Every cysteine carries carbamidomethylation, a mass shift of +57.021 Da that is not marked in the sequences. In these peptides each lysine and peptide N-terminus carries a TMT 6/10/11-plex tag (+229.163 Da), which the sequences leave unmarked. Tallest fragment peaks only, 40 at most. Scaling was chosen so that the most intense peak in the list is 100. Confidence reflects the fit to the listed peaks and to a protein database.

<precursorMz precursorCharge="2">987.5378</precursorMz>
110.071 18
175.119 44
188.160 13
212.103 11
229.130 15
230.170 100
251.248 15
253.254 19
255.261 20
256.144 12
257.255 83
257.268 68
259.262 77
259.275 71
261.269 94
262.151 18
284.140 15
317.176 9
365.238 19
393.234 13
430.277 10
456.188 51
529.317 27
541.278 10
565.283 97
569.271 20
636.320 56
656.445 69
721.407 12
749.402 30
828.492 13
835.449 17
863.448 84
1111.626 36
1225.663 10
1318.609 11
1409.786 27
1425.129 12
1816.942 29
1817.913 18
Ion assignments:
m/z 175.119: y(1)
m/z 430.277: y(4)
m/z 656.445: y(6)
m/z 828.492: y(8)
m/z 1111.626: y(10)
m/z 1225.663: y(11)
m/z 1409.786: y(13)
m/z 393.234: b(1)
m/z 565.283: b(3)
m/z 636.320: b(4)
m/z 749.402: b(5)
m/z 863.448: b(6)
m/z 229.130: y(2)-17
m/z 365.238: a(1)
m/z 721.407: a(5)
m/z 835.449: a(6)
m/z 456.188: internal PWGD
m/z 569.271: internal PWGDI
m/z 230.170: whole tag
Ranked matches:
* YGDALNPWGDIIAIAR, high, 99%
Modified residues: only the fixed ones
Theoretical neutral mass: 1973.0574 Da
Share of listed intensity explained: 53%
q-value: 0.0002
Order taken from the database: G2-D3, P7-W8, G9-D10, A13-A15

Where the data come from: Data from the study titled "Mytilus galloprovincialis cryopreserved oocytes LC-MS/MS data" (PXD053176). The sample material stems from Mytilus galloprovincialis. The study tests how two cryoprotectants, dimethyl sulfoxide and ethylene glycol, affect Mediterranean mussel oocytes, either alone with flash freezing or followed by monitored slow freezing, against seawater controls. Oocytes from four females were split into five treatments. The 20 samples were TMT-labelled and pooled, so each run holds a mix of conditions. Sample conditions: material: oocytes; multiplexed conditions: seawater control, DMSO 1.5 M, ethylene glycol 1.5 M, each cryoprotectant with flash freezing or monitored slow freezing; fraction: 6. Protease for the digest: trypsin. Mass spectrometer: LTQ Orbitrap Elite.